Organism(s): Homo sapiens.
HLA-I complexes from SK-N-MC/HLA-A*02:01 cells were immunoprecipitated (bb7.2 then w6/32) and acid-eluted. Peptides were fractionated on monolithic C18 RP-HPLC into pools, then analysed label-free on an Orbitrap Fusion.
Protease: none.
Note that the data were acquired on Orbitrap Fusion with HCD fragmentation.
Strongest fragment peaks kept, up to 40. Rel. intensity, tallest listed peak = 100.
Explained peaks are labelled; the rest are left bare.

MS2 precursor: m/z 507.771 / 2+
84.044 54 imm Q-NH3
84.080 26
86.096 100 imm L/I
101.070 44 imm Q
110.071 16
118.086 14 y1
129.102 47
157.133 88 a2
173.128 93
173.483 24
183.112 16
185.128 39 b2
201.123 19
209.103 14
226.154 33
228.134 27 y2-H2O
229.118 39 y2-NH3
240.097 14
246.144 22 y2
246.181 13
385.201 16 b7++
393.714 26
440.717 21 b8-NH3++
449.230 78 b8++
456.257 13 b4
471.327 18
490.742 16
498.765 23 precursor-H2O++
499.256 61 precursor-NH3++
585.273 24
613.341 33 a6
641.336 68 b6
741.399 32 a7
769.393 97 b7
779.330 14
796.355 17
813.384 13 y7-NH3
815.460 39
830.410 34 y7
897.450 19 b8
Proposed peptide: ALDRGQQQV (confidence 99%)
Modifications: none
Theoretical neutral mass: 1013.5254 Da
Explained intensity: 67%
Backbone bonds with an ion: 5 of 8
Protein's organism: Homo sapiens
Precursor neutral mass: 1013.527 Da
Residues whose order the peaks leave open: A1-L2, D3-R4, G5-Q6